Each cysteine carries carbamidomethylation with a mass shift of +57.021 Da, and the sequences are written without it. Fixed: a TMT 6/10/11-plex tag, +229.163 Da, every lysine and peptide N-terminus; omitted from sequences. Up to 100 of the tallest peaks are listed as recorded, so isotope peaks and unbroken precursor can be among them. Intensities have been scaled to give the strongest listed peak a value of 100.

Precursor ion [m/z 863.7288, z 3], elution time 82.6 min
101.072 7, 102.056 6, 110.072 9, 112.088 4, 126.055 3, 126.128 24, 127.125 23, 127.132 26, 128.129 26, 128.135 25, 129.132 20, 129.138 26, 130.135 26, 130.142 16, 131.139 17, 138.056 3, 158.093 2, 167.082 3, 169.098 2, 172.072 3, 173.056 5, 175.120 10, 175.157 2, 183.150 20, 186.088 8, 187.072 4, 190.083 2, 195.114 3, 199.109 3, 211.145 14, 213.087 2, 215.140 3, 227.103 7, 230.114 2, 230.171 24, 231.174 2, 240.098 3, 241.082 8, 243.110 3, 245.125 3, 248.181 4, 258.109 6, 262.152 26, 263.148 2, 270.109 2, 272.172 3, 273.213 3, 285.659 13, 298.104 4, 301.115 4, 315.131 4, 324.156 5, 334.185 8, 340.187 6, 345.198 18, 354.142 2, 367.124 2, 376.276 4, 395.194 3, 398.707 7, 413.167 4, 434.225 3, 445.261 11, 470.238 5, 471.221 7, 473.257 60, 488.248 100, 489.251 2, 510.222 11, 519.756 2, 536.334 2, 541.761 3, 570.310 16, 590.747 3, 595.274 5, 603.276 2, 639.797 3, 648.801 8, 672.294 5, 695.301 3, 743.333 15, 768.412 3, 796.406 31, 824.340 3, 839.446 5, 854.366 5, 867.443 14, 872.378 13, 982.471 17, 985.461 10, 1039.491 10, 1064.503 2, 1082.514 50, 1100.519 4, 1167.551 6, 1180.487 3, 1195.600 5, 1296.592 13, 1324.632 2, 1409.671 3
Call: DQPPEADGQELPLEAS[Phospho]DPESR [0.99]
PTMs: phosphorylation on S16; Chemical formula: C102[13C]4H167N27[15N]O45P; Calculated mass: 2588.1482 Da; Bonds covered: 14 of 20; Protein: Calcium/calmodulin-dependent protein kinase kinase 2 (Camkk2, Q8C078); Taxon: Mus musculus; Order taken from the database: P4-E5, P12-S16, P18-E19
Peak labels: 488.248: y4+, 473.257: b2+, 1082.514: y10-H3PO4+, 796.406: b5+, 127.132: tag reporter, 262.152: y2+, 129.138: tag reporter, 128.129: tag reporter, 130.135: tag reporter, 128.135: tag reporter, 126.128: tag reporter, 230.171: tag ion, 127.125: tag reporter, 183.150: int. LP-CO, 129.132: tag reporter, 345.198: b1+, 982.471: b7+, 131.139: tag reporter, 130.142: tag reporter, 570.310: b3+, 743.333: y7-H3PO4+, 211.145: int. LP, 867.443: b6+, 872.378: y8-H3PO4+, 1296.592: b10+, 445.261: a2+, 510.222: int. PPEAD, 175.120: y1+, 985.461: y9-H3PO4+, 1039.491: b8+, 186.088: int. GQ, 227.103: int. PE, 101.072: immonium Q, 471.221: y4-NH3+, 1167.551: b9+, 340.187: int. ELP, 102.056: immonium E, 258.109: int. QE, 173.056: int. DG, 470.238: y4-H2O+, 839.446: a6+, 672.294: y6-H3PO4+, 324.156: int. PPE, 1195.600: y11-H3PO4+, 301.115: int. DGQ, 112.088: immonium R-NH3, 315.131: int. GQE, 187.072: int. AD, 413.167: int. PEAD, 541.761: y10-H3PO4++, 195.114: int. PP, 768.412: a5+, 1180.487: y10+, 240.098: int. QE-H2O, 199.109: int. PE-CO, 1409.671: b11+, 395.194: int. PPEA, 245.125: y2-NH3+, 590.747: y10++, 603.276: y5+, 213.087: int. DP, 230.114: int. QE-CO, 158.093: y1-NH3+, 489.251: y4+ iso1, 1324.632: y12-H3PO4+, 231.174: tag ion iso1

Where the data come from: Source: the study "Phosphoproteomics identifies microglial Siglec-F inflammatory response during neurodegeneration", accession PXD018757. Source organism: Mus musculus. Sample conditions: method: TMT labelled, phosphopeptide enrichment, LC-MS/MS. The proteins were cleaved with trypsin. Method used for fragmentation: HCD.